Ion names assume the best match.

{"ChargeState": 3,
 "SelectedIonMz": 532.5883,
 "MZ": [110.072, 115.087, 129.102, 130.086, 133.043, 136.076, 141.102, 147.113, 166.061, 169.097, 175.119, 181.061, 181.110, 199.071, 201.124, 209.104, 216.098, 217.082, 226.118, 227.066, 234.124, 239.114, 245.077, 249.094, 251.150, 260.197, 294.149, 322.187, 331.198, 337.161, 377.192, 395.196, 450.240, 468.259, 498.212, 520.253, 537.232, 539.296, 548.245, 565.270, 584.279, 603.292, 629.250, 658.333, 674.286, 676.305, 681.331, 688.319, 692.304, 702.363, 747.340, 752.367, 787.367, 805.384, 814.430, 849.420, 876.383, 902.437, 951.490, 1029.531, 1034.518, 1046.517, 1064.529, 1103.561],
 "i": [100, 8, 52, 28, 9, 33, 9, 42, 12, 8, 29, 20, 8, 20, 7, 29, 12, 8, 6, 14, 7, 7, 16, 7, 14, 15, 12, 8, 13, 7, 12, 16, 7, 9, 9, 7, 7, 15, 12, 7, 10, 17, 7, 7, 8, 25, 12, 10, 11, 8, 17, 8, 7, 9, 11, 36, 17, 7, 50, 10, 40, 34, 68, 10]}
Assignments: y1+ at 147.113, y2+ at 294.149, y3+ at 395.196, y5+ at 603.292, y6+ at 702.363, y8+ at 902.437, y10++ at 584.279, b2+ at 245.077, y1-H2O+ at 129.102, y1-NH3+ at 130.086, y3-CH4SO+ at 331.198, y4-CH4SO+ at 468.259, y5-CH4SO+ at 539.296, y10-CH4SO+ at 1103.561, b2-H2O+ at 227.066, b5-H2O+ at 548.245, b6-H2O+ at 676.305, b7-H2O+ at 747.340, b8-H2O+ at 876.383, a2+ at 217.082, LAH internal at 322.187, AHQ internal at 337.161, immonium H at 110.072
Candidates:
1. EDLAHQAEVAHTM(ox)K [0.99]
Modifications: oxidation on M13
Molecular formula: C66H106N20O24S
Precursor mass error: +1.3 ppm
Matched intensity: 42%
Bonds covered: 8 of 13
Neutral mass: 1594.743 Da

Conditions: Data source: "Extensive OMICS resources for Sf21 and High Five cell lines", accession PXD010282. Species in the dataset: Spodoptera frugiperda and Trichoplusia ni. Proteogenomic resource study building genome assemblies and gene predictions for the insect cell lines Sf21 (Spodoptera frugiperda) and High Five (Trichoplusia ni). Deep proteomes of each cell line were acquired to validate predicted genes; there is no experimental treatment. Digested with trypsin. The software merged each recognised isotope cluster into one peak at charge 1.